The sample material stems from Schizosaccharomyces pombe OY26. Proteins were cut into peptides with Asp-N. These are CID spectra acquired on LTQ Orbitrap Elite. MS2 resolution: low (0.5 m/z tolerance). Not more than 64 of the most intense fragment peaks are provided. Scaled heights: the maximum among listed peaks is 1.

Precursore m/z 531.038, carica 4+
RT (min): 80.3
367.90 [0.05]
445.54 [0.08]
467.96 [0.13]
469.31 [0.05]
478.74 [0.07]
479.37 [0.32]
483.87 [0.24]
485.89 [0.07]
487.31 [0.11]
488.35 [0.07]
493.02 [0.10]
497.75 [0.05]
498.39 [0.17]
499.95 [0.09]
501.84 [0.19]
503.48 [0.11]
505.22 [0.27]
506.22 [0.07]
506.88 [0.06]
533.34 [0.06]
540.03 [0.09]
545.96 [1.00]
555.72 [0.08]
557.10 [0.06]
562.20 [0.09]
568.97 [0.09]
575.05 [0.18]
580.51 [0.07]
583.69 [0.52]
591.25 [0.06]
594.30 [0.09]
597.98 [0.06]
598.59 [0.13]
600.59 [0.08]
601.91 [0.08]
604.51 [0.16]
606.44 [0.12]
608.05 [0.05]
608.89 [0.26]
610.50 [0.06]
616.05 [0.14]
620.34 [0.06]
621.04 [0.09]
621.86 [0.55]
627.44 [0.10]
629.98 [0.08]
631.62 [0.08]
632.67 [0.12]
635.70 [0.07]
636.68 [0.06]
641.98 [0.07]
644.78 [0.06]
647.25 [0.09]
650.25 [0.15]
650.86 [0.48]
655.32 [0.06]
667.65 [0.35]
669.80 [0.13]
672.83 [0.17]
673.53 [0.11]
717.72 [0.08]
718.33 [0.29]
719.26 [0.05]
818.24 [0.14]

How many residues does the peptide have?
20 residues long.

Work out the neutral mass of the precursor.
2120.123 Da, the result of (m/z minus 1.00728) times 4.

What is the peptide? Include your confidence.
* DGSNITVTGKTLAENLRGFK | 99%

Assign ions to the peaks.
- 620.34: y5
- 467.96: y8²⁺ +AEN
- 575.05: y10²⁺ +TL
- 667.65: y12²⁺ +GK
- 479.37: y13³⁺ +T
- 818.24: y15²⁺ +TV
- 545.96: y15³⁺
- 583.69: y16³⁺ +I
- 650.86: y18³⁺ +SN
- 594.30: b12²⁺
- 487.31: b5 or b10²⁺
- 629.98: b13²⁺ or y11-H2O²⁺